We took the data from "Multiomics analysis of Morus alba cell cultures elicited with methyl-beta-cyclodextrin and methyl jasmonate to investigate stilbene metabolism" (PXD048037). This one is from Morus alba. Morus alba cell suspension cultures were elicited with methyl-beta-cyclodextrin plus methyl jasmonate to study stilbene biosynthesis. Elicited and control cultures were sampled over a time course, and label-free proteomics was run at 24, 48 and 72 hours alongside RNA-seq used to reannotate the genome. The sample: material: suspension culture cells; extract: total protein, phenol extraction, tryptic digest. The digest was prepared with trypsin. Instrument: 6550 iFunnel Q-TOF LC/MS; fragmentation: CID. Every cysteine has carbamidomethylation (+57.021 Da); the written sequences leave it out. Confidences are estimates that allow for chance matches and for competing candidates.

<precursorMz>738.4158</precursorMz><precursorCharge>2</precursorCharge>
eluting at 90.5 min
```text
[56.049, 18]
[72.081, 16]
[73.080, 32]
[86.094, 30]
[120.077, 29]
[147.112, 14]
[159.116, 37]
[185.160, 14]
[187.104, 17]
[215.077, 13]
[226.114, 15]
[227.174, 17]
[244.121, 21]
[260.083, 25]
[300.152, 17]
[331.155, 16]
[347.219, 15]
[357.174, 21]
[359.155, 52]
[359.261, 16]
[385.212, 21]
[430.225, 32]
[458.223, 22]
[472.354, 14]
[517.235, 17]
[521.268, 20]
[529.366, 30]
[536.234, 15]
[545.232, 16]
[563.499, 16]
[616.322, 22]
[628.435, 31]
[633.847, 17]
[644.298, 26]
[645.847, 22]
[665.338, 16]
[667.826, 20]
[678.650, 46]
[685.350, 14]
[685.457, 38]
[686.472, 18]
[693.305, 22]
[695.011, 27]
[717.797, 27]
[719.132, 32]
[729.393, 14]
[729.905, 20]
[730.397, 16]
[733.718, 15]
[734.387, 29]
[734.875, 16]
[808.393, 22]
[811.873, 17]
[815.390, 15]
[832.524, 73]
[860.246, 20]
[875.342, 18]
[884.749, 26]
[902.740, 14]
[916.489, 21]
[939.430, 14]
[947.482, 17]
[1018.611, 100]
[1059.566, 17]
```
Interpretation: VSGDVWFGVGIVLK
How sure: 0.99
Molecular formula: C71H110N16O18 | Theoretical neutral mass: 1474.8184 Da | Explained intensity: 42% | Backbone bonds with an ion: 10 of 13 | Protein match: UTP--glucose-1-phosphate uridylyltransferase (L484_007784, W9S3E1) | Protein positions: 432-445 | Neutral mass: 1474.817 Da
Peak annotations: 147.112 y1; 359.261 y3; 472.354 y4; 529.366 y5; 628.435 y6; 685.457 y7; 832.524 y8; 1018.611 y9; 187.104 b2; 359.155 b4; 458.223 b5; 644.298 b6; 226.114 b3-H2O; 159.116 a2; 430.225 a5; 729.393 precursor-H2O++; 729.905 precursor-NH3++; 72.081 imm V; 86.094 imm L/I; 120.077 imm F